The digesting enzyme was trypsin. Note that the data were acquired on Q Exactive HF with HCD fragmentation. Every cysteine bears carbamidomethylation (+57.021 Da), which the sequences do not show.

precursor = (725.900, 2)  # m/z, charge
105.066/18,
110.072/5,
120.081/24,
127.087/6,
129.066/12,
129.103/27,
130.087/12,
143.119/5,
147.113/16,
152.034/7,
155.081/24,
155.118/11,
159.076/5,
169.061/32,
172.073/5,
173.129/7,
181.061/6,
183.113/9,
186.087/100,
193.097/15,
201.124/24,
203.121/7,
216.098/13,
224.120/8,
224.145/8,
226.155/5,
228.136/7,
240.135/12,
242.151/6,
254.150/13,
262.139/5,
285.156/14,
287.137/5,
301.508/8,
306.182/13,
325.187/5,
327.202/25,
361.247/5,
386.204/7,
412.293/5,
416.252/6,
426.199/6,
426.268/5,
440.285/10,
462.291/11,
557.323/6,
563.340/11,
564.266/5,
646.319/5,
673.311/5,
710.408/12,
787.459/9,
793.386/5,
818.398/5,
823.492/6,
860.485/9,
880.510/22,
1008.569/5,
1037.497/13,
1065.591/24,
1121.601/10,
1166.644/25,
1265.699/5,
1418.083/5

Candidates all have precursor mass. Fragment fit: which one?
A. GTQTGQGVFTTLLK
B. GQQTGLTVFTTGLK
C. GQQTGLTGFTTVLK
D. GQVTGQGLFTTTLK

D, i.e. GQVTGQGLFTTTLK. Compare the matched b and y ions: 3 for A, 3 for B, 3 for C and 14 for D.

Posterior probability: 99%
What each peak is: immonium F 120.081; y1-H2O 129.103; y1-NH3 130.087; y1 147.113; TG internal 159.076; b2-NH3 169.061; VT-CO internal 173.129; VT-H2O internal 183.113; b2 186.087; VT internal 201.124; QV internal 228.136; b3 285.156; TGQ internal 287.137; y3 361.247; b4 386.204; b5-NH3 426.199; y4 462.291; y5 563.340; y6 710.408; y7 823.492; y8 880.510; y9 1008.569; y10 1065.591; y11 1166.644; y12 1265.699